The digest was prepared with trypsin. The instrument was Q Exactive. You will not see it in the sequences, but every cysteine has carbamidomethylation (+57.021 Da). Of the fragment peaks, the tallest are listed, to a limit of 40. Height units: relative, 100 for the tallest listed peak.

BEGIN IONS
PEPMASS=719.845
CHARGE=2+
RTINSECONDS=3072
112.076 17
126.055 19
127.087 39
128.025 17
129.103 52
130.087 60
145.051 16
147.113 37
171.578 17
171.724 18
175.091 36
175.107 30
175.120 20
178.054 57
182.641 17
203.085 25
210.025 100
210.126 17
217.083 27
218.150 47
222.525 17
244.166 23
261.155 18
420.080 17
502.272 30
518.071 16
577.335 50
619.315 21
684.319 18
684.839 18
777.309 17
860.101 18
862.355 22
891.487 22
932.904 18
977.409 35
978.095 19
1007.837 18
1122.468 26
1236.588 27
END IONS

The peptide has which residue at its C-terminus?
Lysine, symbol K.

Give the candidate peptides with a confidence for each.
AMTDEDKAPYVAK
Certainty: almost certain

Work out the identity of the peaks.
{"130.09": "y1-NH3", "129.10": "y1-H2O", "577.34": "y5", "218.15": "y2", "147.11": "y1", "175.09": "a2", "1236.59": "y11", "1122.47": "b10", "203.09": "b2", "891.49": "y8", "862.36": "b8", "684.32": "y12^2"}

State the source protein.
High mobility group B protein 4 (HMGB4, Q42344), residues 76 to 88.